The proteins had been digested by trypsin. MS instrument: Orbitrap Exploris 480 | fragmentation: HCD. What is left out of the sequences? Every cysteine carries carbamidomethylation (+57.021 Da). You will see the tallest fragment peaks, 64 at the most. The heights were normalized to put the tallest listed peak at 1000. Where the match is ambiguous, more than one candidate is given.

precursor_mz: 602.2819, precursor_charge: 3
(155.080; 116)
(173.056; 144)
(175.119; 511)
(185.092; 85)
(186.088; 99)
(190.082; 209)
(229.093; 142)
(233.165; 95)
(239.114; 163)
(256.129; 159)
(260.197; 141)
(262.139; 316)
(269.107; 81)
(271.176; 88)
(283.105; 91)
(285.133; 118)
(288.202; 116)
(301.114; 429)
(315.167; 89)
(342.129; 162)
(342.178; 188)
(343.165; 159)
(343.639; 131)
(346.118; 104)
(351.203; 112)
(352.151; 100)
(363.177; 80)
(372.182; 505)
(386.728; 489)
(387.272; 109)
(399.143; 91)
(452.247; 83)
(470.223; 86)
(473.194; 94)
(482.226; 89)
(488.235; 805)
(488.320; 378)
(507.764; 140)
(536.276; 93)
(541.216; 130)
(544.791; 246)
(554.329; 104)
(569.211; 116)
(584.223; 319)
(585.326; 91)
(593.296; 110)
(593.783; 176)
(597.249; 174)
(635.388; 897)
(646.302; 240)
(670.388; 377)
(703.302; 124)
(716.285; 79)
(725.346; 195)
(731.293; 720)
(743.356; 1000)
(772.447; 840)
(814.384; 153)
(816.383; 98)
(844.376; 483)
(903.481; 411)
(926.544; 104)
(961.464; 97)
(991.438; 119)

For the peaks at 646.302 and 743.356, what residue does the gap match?
The two peaks differ by 97.054; this matches proline (P), residue mass 97.053.

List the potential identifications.
1) THCGQFLFAPGTPEDK: confident, 99%

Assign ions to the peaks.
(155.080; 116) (?)
(173.056; 144) (?)
(175.119; 511) (?)
(185.092; 85) (?)
(186.088; 99) (?)
(190.082; 209) (?)
(229.093; 142) (?)
(233.165; 95) (?)
(239.114; 163) (b(2))
(256.129; 159) (int PGT)
(260.197; 141) (?)
(262.139; 316) (y(2))
(269.107; 81) (?)
(271.176; 88) (?)
(283.105; 91) (?)
(285.133; 118) (?)
(288.202; 116) (?)
(301.114; 429) (?)
(315.167; 89) (?)
(342.129; 162) (int PED)
(342.178; 188) (?)
(343.165; 159) (?)
(343.639; 131) (?)
(346.118; 104) (int CGQ)
(351.203; 112) (?)
(352.151; 100) (?)
(363.177; 80) (y(7)-H2O^2)
(372.182; 505) (y(7)^2)
(386.728; 489) (?)
(387.272; 109) (?)
(399.143; 91) (b(3))
(452.247; 83) (?)
(470.223; 86) (y(4)-H2O)
(473.194; 94) (?)
(482.226; 89) (int PGTPE)
(488.235; 805) (y(4))
(488.320; 378) (?)
(507.764; 140) (?)
(536.276; 93) (?)
(541.216; 130) (?)
(544.791; 246) (?)
(554.329; 104) (?)
(569.211; 116) (?)
(584.223; 319) (b(5))
(585.326; 91) (?)
(593.296; 110) (?)
(593.783; 176) (?)
(597.249; 174) (int PGTPED)
(635.388; 897) (?)
(646.302; 240) (y(6))
(670.388; 377) (?)
(703.302; 124) (a(6))
(716.285; 79) (?)
(725.346; 195) (y(7)-H2O)
(731.293; 720) (b(6))
(743.356; 1000) (y(7))
(772.447; 840) (?)
(814.384; 153) (?)
(816.383; 98) (a(7))
(844.376; 483) (b(7))
(903.481; 411) (?)
(926.544; 104) (?)
(961.464; 97) (y(9))
(991.438; 119) (b(8))

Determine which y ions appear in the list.
y2, y4, y6, y7 and y9.

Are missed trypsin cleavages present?
The peptide contains none.

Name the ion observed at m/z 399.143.
The peak at m/z 399.143 is the ion b(3), which here means the first 3 residues (THC), charge 1+.